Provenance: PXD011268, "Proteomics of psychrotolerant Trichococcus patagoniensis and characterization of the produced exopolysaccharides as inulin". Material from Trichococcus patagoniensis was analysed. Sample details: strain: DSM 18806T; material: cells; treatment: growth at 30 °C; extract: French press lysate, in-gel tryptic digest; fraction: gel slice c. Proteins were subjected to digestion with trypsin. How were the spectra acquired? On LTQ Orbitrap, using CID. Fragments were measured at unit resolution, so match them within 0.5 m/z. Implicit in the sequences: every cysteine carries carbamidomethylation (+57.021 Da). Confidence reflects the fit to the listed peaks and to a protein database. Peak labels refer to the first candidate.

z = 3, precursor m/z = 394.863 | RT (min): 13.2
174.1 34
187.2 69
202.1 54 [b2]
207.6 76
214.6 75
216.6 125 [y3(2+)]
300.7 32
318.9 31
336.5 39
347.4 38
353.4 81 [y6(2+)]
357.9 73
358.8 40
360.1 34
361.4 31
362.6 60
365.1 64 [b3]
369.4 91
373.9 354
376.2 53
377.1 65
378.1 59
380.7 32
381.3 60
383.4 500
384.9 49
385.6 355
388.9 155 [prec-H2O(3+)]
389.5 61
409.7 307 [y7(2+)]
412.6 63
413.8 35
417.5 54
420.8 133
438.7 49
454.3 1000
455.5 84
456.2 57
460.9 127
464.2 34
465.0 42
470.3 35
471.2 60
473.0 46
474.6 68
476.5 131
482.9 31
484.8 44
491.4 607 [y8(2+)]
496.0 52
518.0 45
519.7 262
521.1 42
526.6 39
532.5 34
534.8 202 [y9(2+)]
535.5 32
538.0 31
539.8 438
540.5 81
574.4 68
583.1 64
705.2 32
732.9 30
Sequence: NSYLSADERK
P(correct): 0.95
Not ruled out: none
PTMs: none | Monoisotopic mass: 1181.5677 Da | Explained intensity: 22% | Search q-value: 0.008 | From protein: Pantothenate synthetase (panC, A0A2T5IRB6) | Protein's organism: Trichococcus patagoniensis | Order not fixed by the main ion series: S5-D7, E8-K10